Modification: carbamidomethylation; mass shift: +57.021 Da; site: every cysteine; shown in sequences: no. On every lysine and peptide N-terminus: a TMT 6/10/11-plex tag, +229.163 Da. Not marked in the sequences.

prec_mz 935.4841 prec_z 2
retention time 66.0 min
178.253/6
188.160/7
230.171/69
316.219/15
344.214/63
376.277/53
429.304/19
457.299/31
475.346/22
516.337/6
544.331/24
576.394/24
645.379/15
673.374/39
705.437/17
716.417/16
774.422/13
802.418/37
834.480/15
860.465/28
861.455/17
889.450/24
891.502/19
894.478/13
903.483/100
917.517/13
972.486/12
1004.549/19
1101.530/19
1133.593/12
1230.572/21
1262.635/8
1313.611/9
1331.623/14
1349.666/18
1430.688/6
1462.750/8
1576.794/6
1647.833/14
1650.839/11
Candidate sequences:
  NLSEESM(+15.99)EETVK 0.99
Modifications: oxidation on M7 | Calculated mass: 1868.9443 Da | Matched intensity: 85% | Backbone bonds with an ion: 11 of 11 | Protein match: GCN5-related N-acetyltransferase (Dhaf_3210, B8G1H7) | Stretches of unproven order: none
Identified fragments:
mz,ion
230.171,intact tag
316.219,a1
344.214,b1
376.277,y1
429.304,a2
457.299,b2
475.346,y2
516.337,a3
544.331,b3
576.394,y3
645.379,a4
673.374,b4
705.437,y4
774.422,a5
802.418,b5
834.480,y5
861.455,a6
889.450,b6
903.483,prec-CH4SO(2+)
917.517,y6-CH4SO
972.486,b7-CH4SO
1004.549,y7-CH4SO
1101.530,b8-CH4SO
1133.593,y8-CH4SO
1230.572,b9-CH4SO
1262.635,y9-CH4SO
1331.623,b10-CH4SO
1349.666,y10-CH4SO
1430.688,b11-CH4SO
1462.750,y11-CH4SO

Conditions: Origin (species): Desulfitobacterium hafniense DCB-2. The sample: strain: DCB-2; material: cells; extract: OFF-Gel peptide fraction; fraction: 01. Protein cleavage by trypsin. The instrument in this experiment was Orbitrap Fusion Lumos; ions were fragmented by HCD.